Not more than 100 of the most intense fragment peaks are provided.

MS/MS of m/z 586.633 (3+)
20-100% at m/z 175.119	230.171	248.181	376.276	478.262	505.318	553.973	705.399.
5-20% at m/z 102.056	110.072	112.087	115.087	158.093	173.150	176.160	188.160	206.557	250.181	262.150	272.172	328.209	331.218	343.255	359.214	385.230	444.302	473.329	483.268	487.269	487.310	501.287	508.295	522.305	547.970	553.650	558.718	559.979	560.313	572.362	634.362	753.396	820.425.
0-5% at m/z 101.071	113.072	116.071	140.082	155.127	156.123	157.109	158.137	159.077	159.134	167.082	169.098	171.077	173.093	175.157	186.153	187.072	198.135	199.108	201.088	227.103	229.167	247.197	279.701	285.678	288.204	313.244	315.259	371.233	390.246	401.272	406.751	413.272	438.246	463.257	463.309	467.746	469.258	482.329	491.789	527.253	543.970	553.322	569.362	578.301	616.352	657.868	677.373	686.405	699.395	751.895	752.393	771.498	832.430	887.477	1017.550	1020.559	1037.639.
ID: [+229.1629]-LRSS[+79.9663]NADAEEK[+229.1629]
Estimated confidence: fairly confident
Other contenders: [+229.1629]-LRS[+79.9663]SNADAEEK[+229.1629] - doubtful
The fragments leave the site open.
PTMs: a TMT 6/10/11-plex tag on the N-terminus, phosphorylation on S4 and a TMT 6/10/11-plex tag on K11; Calculated monoisotopic mass: 1756.8762 Da; Intensity explained: 44%; Bond coverage: 7 of 10; Species: Homo sapiens; Order taken from the database: S3-A6
Assigned peaks, taking the likeliest candidate: y1 at 376.276; y2 at 505.318; y3 at 634.362; y4 at 705.399; y5 at 820.425; b1 at 343.255; b2++ at 250.181; b7++ at 527.253; y2-H2O at 487.310; y3-H2O at 616.352; b2-NH3 at 482.329; b3-NH3 at 569.362; b4-H3PO4++ at 328.209; b5-H3PO4++ at 385.230; b7-H3PO4++ at 478.262; b9-H3PO4++ at 578.301; a1 at 315.259; p-H3PO4+++ at 553.973; imm E at 102.056; imm R-NH3 at 112.087; intact tag at 230.171

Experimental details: Organism: Homo sapiens. Sample details: strain: MCF-7; material: cells; mixed conditions: estrogen; estrogen plus rapamycin. The experiment used Q Exactive as its mass spectrometer.